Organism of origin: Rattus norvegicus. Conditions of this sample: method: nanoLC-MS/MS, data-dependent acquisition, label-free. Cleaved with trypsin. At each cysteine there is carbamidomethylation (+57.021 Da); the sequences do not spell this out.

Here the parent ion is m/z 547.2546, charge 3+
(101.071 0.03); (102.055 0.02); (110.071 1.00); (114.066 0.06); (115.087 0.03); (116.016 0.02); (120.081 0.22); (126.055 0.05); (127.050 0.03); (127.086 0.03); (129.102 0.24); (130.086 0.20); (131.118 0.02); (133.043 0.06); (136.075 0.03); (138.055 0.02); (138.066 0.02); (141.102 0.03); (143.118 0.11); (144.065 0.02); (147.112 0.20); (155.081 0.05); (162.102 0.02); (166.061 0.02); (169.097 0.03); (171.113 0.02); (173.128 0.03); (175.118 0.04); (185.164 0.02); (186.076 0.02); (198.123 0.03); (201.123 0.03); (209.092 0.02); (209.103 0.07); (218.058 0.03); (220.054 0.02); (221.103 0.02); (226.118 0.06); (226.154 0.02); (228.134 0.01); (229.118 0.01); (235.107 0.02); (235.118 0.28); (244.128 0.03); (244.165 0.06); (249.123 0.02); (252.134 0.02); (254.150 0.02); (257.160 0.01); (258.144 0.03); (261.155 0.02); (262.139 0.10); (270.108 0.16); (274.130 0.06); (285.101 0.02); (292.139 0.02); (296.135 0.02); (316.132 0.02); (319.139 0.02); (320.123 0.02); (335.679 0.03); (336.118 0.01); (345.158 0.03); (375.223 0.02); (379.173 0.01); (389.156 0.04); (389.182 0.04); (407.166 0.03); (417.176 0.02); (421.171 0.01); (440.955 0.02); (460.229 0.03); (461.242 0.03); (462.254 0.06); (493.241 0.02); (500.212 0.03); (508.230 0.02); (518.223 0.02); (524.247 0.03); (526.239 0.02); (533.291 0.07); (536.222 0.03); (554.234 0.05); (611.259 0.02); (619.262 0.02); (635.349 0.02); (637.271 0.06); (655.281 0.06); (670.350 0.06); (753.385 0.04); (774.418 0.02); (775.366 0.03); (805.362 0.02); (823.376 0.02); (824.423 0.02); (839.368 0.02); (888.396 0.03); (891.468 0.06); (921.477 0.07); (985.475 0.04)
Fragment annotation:
* 147.112 = y1
* 262.139 = y2
* 375.223 = y3
* 462.254 = y4
* 533.291 = y5
* 670.350 = y6
* 335.679 = y6++
* 985.475 = y9
* 493.241 = y9++
* 235.118 = b2
* 292.139 = b3
* 407.166 = b4
* 554.234 = b5
* 655.281 = b6
* 823.376 = b8
* 129.102 = y1-H2O
* 130.086 = y1-NH3
* 244.128 = y2-H2O
* 258.144 = y5-H2O++
* 753.385 = y7-CH4SO
* 824.423 = y8-CH4SO
* 921.477 = y9-CH4SO
* 461.242 = y9-CH4SO++
* 274.130 = b3-H2O
* 389.156 = b4-H2O
* 536.222 = b5-H2O
* 637.271 = b6-H2O
* 319.139 = b6-H2O++
* 805.362 = b8-H2O
* 379.173 = a4
* 526.239 = a5
* 127.086 = int(PG-CO)
* 141.102 = int(PA-CO)
* 155.081 = int(PG)
* 169.097 = int(PA)
* 173.128 = int(SL-CO)
* 201.123 = int(SL)
* 209.103 = int(HA)
* 229.118 = int(LD)
* 249.123 = int(FT)
* 270.108 = int(PGD)
* 285.101 = int(M[Oxidation]H)
* 296.135 = int(HAS)
* 316.132 = int(PAM[Oxidation])
* 320.123 = int(GDF)
* 417.176 = int(PGDF)
* 421.171 = int(GDFT)
* 518.223 = int(PGDFT)
* 611.259 = int(PAM[Oxidation]HAS)
* 110.071 = imm H
* 120.081 = imm F
Leading candidate: HPGDFTPAM[Oxidation]HASLDK
Confidence in the match: 99%
Modifications: oxidation on M9
Chemical formula: C71H106N20O23S
Calculated mass: 1638.7460 Da
Precursor error: -2.5 ppm
Share of listed intensity explained: 73%
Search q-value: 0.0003
Peptide ends: one end was not made by the enzyme
Order taken from the database: H1-P2, P7-A8